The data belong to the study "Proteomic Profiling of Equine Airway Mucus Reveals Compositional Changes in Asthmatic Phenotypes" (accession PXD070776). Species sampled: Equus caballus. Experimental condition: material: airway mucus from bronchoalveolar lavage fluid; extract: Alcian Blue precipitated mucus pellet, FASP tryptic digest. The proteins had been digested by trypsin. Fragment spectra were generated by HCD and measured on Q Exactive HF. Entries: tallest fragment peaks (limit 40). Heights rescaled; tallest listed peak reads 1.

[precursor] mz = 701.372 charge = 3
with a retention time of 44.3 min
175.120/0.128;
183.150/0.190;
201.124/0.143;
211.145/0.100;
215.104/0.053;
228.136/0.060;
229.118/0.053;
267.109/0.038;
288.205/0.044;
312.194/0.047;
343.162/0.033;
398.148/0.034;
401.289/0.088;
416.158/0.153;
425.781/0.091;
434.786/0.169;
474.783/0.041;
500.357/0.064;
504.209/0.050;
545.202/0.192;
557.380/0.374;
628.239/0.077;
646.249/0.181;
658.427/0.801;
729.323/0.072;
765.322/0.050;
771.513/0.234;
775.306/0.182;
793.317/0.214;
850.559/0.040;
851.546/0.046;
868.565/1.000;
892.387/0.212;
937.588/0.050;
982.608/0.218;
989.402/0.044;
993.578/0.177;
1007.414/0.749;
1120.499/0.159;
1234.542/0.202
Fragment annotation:
y1: 175.12
int(PL-28): 183.15
int(DI-28): 201.12
int(PL): 211.15
int(VD): 215.10
int(IN): 228.14
int(DI): 229.12
int(HE): 267.11
y2: 288.21
int(PLT): 312.19
int(DIN): 343.16
b3-18: 398.15
y3: 401.29
b3: 416.16
y8-18^2: 425.78
y8^2: 434.79
y4: 500.36
b8^2: 504.21
b4: 545.20
y5: 557.38
b5-18: 628.24
b5: 646.25
y6: 658.43
a6: 765.32
y7: 771.51
b6-18: 775.31
b6: 793.32
y8-18: 850.56
y8-17: 851.55
y8: 868.57
b7: 892.39
y9: 982.61
b8-18: 989.40
b8: 1007.41
b9: 1120.50
b10: 1234.54
Potential peptides:
* DYHETFVDINPLTGVILR, 99%
Modified residues: none
Molecular formula: C96H148N24O29
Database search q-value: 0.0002
Residues whose order the peaks leave open: D1-H3